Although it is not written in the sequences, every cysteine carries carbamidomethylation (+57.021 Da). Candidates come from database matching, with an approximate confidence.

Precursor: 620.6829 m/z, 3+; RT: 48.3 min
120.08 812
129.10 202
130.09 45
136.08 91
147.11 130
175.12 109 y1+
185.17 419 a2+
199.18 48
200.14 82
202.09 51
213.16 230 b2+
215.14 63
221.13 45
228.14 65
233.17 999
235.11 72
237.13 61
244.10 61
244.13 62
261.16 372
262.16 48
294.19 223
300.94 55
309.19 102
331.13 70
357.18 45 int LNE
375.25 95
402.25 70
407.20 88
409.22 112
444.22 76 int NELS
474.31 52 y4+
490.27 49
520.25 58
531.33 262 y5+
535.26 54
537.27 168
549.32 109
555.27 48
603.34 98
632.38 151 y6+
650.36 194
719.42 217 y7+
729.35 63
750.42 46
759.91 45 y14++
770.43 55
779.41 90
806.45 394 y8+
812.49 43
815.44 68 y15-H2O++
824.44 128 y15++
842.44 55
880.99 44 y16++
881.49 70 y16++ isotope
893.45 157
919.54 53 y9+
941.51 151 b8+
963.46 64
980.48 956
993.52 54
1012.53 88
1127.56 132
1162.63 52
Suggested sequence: VLEDKLNELSSTGVLSR (99%)
Calculated monoisotopic mass: 1859.0000 Da
Error: +14.4 ppm
Explained intensity: 27%
Backbone bonds with an ion: 10 of 16
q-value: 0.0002
Source protein: AI-2E family transporter (yubA, A0A1D2L8B7)
Location: 123-139
Species: Brochothrix thermosphacta
Measured neutral mass: 1859.027 Da
Order taken from the database: D4-E8, V14-S16

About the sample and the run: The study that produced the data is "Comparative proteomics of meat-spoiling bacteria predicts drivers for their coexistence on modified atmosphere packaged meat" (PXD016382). Peptides were produced with trypsin as the protease. The fragmentation method was HCD, and the measurements were made on Q Exactive HF-X.